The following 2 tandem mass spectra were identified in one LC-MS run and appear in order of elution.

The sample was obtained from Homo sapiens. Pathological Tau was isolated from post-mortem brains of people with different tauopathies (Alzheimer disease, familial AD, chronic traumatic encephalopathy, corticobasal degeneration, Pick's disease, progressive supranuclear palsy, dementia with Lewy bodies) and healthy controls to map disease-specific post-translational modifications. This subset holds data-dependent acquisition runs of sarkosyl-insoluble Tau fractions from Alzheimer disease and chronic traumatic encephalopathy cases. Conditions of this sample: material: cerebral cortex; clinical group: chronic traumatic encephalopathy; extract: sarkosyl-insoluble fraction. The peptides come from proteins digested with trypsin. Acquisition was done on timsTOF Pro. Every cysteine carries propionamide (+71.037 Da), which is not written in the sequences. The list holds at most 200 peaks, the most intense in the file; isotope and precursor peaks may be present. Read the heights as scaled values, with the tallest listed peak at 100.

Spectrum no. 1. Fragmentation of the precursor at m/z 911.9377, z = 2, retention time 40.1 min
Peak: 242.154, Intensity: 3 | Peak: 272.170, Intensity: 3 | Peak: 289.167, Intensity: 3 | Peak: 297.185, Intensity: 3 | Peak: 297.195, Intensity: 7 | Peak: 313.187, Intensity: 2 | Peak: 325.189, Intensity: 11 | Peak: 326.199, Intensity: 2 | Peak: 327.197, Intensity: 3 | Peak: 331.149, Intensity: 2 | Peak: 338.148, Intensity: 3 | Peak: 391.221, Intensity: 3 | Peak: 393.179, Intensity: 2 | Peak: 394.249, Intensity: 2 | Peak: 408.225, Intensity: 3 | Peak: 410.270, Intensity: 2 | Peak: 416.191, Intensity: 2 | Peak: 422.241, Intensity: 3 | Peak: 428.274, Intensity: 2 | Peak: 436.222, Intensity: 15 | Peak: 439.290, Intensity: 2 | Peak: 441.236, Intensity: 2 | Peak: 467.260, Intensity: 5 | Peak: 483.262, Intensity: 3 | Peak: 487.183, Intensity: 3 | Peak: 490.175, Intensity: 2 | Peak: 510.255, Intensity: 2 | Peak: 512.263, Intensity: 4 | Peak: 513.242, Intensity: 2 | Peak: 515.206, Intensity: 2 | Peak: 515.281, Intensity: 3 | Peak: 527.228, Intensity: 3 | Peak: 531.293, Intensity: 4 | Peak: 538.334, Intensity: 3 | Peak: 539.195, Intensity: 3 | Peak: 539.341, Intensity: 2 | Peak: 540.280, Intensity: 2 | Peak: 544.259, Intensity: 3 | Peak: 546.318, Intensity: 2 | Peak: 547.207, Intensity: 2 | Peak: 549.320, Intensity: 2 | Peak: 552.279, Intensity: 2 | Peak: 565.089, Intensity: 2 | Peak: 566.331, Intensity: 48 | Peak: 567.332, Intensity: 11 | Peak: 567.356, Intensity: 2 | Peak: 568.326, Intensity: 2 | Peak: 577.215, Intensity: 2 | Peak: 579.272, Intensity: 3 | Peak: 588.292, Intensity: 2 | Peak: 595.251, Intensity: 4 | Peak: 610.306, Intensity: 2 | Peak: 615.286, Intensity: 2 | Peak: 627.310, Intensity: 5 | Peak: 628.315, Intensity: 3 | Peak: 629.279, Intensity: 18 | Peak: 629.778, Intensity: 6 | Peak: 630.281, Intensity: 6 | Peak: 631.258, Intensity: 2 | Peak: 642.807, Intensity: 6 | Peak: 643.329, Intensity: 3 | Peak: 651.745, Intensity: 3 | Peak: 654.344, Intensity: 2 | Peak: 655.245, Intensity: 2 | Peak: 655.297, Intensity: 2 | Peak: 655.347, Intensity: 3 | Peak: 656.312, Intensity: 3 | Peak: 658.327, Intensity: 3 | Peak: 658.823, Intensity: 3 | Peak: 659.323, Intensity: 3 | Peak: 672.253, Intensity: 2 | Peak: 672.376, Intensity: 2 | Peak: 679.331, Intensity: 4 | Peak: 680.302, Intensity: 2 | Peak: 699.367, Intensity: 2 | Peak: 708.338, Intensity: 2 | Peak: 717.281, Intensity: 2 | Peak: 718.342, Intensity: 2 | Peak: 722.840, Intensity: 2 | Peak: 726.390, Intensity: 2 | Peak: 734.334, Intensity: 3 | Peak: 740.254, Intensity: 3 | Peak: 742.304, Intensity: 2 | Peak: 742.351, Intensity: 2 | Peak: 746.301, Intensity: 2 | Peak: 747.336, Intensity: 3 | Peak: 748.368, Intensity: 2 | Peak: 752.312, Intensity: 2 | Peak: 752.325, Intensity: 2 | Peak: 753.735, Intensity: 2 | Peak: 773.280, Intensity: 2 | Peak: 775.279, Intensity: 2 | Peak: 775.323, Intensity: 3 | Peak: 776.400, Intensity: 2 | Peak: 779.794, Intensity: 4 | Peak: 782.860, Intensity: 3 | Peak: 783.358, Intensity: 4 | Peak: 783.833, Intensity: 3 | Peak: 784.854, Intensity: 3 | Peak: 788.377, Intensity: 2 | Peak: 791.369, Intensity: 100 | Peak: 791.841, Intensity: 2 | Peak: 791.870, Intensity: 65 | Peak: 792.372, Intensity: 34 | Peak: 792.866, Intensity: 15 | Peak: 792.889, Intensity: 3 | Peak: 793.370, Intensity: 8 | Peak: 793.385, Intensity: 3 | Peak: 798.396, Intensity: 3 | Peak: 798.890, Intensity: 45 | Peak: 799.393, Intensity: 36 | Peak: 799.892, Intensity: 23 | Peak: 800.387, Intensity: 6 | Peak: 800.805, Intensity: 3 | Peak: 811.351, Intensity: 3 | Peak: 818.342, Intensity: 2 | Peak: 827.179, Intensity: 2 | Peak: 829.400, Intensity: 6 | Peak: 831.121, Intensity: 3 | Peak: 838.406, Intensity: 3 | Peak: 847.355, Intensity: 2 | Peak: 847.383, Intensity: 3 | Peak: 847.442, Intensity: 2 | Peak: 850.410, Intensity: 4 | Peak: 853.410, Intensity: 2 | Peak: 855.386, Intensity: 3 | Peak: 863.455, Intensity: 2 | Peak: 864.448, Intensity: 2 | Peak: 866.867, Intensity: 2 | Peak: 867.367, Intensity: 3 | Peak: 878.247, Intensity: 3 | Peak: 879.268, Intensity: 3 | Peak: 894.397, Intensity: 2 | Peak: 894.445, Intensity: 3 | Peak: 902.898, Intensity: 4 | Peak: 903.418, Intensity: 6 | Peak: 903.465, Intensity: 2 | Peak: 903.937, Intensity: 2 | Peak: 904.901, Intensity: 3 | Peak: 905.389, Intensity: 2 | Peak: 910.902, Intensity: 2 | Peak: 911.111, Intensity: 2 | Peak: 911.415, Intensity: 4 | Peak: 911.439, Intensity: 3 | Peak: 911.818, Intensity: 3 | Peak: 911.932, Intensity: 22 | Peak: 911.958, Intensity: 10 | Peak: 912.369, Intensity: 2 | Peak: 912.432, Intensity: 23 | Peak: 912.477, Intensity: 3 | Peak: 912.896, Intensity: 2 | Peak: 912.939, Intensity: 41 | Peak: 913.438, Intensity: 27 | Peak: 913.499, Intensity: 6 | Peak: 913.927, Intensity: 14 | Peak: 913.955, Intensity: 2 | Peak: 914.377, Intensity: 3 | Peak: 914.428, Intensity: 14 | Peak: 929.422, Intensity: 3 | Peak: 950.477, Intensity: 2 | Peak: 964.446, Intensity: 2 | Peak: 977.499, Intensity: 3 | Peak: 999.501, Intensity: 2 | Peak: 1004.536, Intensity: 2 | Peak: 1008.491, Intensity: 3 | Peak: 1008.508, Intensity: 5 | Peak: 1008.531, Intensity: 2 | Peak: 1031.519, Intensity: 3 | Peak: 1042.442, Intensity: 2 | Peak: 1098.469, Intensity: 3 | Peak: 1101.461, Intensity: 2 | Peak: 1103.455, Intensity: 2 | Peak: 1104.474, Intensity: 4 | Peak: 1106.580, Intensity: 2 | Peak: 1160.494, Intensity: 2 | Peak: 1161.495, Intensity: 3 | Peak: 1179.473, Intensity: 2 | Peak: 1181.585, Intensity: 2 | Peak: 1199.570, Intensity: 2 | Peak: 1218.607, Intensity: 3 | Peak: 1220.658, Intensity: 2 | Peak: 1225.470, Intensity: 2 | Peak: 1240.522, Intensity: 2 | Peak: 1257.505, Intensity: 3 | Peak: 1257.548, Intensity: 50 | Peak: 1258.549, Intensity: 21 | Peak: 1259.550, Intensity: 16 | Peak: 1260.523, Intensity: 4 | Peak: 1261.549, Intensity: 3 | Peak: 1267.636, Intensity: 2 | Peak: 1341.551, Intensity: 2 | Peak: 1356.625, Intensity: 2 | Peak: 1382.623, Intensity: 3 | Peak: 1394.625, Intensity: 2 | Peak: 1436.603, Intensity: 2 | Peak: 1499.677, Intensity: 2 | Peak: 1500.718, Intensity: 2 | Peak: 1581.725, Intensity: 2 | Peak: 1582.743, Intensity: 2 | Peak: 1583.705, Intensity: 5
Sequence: IQPGAVPGCNNSMPGGPR
ID confidence: good, 90%
Assignments: 242.154: b2, 272.170: y2, 325.189: int PGAV, 422.241: int PGAVP, 467.260: b5, 483.262: y5, 538.334: a6, 566.331: b6, 567.332: b6 isotope, 629.279: y12++, 629.778: y12++ isotope, 630.281: y12++ 2nd isotope, 734.334: y15-NH3++, 782.860: y16-NH3++, 783.358: y16-NH3++ isotope, 791.369: y16++, 791.870: y16++ isotope, 792.372: y16++ 2nd isotope, 855.386: y17++, 894.445: b9, 903.418: prec-NH3++, 911.932: prec++, 912.432: prec++ isotope, 912.939: prec++ 2nd isotope, 913.438: prec++ 3rd isotope, 929.422: y9, 1008.491: b10, 1103.455: y10, 1160.494: y11, 1161.495: y11 isotope, 1240.522: y12-NH3, 1257.548: y12, 1258.549: y12 isotope, 1259.550: y12 2nd isotope, 1356.625: y13, 1581.725: y16

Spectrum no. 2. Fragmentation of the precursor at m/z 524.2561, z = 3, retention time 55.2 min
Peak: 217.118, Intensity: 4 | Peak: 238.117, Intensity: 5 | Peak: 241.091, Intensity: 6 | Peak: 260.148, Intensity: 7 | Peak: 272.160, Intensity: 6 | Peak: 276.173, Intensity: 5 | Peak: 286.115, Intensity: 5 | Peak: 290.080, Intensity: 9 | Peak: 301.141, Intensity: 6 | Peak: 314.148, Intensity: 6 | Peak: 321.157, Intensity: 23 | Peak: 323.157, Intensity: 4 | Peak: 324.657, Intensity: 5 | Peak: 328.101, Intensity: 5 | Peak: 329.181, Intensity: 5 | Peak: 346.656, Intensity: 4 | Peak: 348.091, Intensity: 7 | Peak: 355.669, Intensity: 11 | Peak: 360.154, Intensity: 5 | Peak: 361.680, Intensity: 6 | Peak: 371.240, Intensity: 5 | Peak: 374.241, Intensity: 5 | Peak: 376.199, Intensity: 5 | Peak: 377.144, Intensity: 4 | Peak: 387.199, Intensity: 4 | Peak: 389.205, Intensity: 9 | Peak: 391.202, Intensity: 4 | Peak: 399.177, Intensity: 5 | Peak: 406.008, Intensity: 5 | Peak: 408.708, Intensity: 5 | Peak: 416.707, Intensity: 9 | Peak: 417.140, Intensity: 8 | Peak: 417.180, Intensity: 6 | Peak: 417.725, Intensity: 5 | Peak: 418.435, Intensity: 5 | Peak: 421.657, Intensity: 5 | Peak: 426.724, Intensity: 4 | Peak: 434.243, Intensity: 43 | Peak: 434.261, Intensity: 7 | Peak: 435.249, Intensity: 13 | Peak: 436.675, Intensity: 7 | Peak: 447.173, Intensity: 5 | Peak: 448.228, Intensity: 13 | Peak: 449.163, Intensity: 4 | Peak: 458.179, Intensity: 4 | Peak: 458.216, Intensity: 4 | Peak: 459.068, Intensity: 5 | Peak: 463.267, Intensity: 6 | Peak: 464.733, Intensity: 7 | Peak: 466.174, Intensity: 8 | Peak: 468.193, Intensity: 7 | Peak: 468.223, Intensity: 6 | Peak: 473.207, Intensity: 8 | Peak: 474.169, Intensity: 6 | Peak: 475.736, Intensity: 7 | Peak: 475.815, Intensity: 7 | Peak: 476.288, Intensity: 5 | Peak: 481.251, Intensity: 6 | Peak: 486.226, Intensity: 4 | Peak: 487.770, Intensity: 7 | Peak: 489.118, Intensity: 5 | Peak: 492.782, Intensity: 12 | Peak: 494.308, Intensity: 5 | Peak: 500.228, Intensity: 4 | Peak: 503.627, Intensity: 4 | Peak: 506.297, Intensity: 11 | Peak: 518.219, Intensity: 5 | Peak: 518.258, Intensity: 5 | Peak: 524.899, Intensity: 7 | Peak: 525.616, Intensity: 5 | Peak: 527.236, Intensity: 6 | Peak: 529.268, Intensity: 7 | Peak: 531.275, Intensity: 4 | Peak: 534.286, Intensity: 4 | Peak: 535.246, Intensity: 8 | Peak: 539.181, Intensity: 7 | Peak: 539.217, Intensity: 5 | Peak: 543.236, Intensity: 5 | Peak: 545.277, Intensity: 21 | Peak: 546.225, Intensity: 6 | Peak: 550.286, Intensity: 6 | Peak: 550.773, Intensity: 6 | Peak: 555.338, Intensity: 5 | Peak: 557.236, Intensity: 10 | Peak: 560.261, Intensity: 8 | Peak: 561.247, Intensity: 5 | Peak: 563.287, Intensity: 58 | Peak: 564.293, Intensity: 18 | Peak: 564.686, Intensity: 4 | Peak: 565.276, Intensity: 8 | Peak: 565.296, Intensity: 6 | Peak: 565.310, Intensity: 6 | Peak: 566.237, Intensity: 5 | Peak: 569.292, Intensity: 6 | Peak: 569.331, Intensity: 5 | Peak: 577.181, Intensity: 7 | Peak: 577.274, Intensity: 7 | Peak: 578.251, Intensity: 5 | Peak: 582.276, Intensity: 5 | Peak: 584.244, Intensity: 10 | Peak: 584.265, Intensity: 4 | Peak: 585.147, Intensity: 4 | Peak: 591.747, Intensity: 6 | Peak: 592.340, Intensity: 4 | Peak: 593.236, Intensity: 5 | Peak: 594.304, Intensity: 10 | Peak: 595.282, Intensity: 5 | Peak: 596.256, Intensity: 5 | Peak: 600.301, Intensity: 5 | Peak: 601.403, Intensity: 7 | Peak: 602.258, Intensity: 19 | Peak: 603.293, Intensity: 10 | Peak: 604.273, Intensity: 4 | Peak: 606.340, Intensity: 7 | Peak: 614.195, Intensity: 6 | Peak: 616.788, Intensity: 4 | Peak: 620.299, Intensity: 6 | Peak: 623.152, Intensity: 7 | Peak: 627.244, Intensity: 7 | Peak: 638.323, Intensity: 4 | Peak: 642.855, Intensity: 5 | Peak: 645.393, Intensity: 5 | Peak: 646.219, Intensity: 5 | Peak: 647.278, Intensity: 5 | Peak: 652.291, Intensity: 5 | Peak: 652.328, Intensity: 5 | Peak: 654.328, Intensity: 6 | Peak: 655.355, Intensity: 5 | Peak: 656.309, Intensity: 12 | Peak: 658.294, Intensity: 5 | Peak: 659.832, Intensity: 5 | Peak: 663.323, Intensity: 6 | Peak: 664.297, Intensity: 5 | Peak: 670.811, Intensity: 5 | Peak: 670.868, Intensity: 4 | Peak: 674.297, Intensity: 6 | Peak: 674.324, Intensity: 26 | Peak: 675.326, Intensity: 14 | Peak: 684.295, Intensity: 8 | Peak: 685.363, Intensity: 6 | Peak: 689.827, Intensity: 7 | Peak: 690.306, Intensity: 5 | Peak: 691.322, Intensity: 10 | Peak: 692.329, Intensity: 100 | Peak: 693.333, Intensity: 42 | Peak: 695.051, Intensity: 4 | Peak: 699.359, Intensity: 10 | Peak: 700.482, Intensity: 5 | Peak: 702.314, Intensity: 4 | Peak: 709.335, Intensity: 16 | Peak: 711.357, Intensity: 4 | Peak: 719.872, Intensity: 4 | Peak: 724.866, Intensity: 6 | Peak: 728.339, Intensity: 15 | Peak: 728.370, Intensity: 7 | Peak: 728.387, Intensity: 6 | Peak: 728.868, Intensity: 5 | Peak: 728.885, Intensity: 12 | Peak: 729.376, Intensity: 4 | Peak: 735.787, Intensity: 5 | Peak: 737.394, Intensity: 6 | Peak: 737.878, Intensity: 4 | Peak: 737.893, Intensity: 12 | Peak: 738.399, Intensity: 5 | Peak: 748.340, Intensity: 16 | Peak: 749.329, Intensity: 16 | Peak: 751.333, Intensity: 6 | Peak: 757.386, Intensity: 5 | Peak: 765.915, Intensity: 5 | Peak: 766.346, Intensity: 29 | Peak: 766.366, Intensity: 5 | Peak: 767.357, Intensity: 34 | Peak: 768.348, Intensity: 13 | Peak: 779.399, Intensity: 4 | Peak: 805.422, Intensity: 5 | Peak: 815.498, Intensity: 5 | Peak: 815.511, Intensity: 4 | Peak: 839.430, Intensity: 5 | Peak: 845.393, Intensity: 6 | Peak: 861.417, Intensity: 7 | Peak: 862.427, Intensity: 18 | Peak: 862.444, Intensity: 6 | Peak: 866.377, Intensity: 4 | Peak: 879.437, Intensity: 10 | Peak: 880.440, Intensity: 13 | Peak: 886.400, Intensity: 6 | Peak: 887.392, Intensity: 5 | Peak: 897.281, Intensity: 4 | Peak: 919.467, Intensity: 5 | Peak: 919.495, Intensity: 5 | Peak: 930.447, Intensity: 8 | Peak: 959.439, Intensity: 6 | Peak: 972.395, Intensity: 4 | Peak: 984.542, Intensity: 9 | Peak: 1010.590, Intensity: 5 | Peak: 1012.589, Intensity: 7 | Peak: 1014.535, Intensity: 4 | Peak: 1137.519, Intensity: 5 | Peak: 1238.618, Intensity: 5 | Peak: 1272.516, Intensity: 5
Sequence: FKGFNDGLEELCK
ID confidence: firm, 99%
Assignments: 276.173: b2, 321.157: y2, 346.656: b6-NH3++, 377.144: int FND, 417.180: int ELC, 434.243: y3, 435.249: y3 isotope, 518.258: prec-H2O+++, 545.277: y4-H2O, 546.225: int EELC, 560.261: b10-H2O++, 563.287: y4, 564.293: y4 isotope, 565.296: y4 2nd isotope, 577.274: b5-NH3, 594.304: b5, 674.324: y5-H2O, 675.326: y5-H2O isotope, 691.322: b6-H2O, 692.329: y5, 693.333: y5 isotope, 709.335: b6, 748.340: b7-H2O, 749.329: b7-NH3, 766.346: b7, 805.422: y6, 861.417: b8-H2O, 862.427: y7, 879.437: b8, 959.439: y8-H2O, 1137.519: b10